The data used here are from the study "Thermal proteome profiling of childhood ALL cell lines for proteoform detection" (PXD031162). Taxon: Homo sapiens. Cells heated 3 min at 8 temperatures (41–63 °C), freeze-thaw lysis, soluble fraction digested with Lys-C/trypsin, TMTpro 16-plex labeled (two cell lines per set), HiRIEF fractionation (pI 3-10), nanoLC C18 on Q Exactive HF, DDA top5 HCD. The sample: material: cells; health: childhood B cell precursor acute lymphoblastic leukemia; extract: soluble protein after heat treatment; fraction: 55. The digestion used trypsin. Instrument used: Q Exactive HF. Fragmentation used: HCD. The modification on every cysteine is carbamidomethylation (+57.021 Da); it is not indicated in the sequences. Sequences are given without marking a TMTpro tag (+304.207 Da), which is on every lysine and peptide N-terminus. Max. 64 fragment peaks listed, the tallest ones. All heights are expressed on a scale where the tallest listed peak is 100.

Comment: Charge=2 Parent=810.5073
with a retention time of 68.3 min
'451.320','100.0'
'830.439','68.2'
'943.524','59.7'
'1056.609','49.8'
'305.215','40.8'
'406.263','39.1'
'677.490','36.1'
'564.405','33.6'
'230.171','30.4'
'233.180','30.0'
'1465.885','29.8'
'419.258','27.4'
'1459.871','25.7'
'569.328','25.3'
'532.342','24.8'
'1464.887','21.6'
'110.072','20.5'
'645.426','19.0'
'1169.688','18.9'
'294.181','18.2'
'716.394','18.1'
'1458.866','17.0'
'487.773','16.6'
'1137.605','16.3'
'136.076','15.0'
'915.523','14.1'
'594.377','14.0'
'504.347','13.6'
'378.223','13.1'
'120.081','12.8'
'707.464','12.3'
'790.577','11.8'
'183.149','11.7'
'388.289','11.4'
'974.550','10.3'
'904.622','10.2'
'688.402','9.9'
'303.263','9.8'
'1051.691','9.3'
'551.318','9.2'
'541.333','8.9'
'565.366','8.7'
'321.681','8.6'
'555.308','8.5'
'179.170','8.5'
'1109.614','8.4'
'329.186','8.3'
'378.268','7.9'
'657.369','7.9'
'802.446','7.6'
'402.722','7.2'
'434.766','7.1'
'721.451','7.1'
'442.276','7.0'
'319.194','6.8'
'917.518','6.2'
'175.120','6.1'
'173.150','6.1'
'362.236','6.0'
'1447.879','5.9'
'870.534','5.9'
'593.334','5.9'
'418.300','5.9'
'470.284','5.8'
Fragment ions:
y1+ +K 451.32
y2+ +I 564.41
y3+ +L 677.49
y4+ +I 790.58
y5+ +N 904.62
y6+ +F 1051.69
b1+ +T 406.26
b2+ +Y 569.33
b3+ +F 716.39
b4+ +N 830.44
b5+ +I 943.52
b6+ +L 1056.61
b7+ +I 1169.69
b2-H2O+ 551.32
a1+ 378.27
a2+ 541.33
a3+ 688.40
a4+ 802.45
a5+ 915.52
immonium F 120.08
immonium Y 136.08
tag ion 305.22
Best hit: TYFNILIK - 99%
Modifications: only the fixed ones; Error: +3.5 ppm; Backbone bonds with an ion: 7 of 7